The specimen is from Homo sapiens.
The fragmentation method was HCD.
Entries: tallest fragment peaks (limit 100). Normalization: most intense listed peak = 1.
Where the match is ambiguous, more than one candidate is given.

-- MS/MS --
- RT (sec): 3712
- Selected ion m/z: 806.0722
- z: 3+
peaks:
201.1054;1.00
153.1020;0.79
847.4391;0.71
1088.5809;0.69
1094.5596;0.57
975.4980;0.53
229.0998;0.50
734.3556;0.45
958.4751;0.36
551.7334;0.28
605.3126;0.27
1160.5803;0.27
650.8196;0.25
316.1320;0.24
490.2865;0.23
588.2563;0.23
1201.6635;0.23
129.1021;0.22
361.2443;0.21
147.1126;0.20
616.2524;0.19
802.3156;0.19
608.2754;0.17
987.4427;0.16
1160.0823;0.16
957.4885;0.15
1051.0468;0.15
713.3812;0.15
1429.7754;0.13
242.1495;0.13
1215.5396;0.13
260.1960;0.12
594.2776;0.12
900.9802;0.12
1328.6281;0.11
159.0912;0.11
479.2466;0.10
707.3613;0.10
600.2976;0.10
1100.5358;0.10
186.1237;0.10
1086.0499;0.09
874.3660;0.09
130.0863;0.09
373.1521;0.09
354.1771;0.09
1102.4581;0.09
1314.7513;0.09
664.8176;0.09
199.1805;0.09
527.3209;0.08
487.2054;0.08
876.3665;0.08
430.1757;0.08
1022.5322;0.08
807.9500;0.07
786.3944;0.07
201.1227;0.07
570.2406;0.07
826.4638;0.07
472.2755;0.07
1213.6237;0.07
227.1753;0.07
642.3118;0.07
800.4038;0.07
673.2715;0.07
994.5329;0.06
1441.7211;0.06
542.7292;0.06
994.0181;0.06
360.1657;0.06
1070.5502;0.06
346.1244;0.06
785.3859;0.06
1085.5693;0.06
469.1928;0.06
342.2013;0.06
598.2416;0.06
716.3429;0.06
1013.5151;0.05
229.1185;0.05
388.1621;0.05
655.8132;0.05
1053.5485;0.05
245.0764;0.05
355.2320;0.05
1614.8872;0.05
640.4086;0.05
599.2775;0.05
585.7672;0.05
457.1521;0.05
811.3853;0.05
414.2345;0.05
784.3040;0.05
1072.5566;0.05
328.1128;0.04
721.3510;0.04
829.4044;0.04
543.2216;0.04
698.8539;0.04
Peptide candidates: {"PMSGGWGEGKDLLLQLEDETLK": "99%"}
Precursor mass error: -1.8 ppm | Cleavages seen: 20 of 21 | Taxon: Homo sapiens | Residues the ladder does not order: G9-K10
Peak annotations: 147.1126 is y1 | 260.1960 is y2 | 361.2443 is y3 | 490.2865 is y4 | 605.3126 is y5 | 734.3556 is y6 | 847.4391 is y7 | 975.4980 is y8 | 1088.5809 is y9 | 1201.6635 is y10 | 1314.7513 is y11 | 1429.7754 is y12 | 1614.8872 is y14 | 807.9500 is y14²⁺ | 900.9802 is y16²⁺ | 994.0181 is y17²⁺ | 1022.5322 is y18²⁺ | 1051.0468 is y19²⁺ | 1094.5596 is y20²⁺ | 1160.0823 is y21²⁺ | 229.0998 is b2 | 316.1320 is b3 | 373.1521 is b4 | 430.1757 is b5 | 616.2524 is b6 | 673.2715 is b7 | 802.3156 is b8 | 987.4427 is b10 | 1102.4581 is b11 | 551.7334 is b11²⁺ | 1215.5396 is b12 | 608.2754 is b12²⁺ | 1328.6281 is b13 | 664.8176 is b13²⁺ | 1441.7211 is b14 | 785.3859 is b15²⁺ | 129.1021 is y1-H2O | 130.0863 is y1-NH3 | 472.2755 is y4-H2O | 716.3429 is y6-H2O | 957.4885 is y8-H2O | 958.4751 is y8-NH3 | 479.2466 is y8-H2O²⁺ | 1086.0499 is y20-NH3²⁺ | 598.2416 is b6-H2O | 784.3040 is b8-H2O | 542.7292 is b11-H2O²⁺ | 543.2216 is b11-NH3²⁺ | 655.8132 is b13-H2O²⁺ | 201.1054 is a2 | 588.2563 is a6 | 800.4038 is precursor-NH3³⁺ | 186.1237 is int. GK | 199.1805 is int. LL-CO | 201.1227 is int. DL-CO | 227.1753 is int. LL | 229.1185 is int. DL | 242.1495 is int. LQ | 245.0764 is int. ED | 328.1128 is int. DET-H2O | 342.2013 is int. DLL | 346.1244 is int. DET | 355.2320 is int. LLQ | 388.1621 is int. SGGW | 414.2345 is int. GKDL | 487.2054 is int. LEDE | 159.0912 is imm(W) | 1160.5803 is y21²⁺ 13C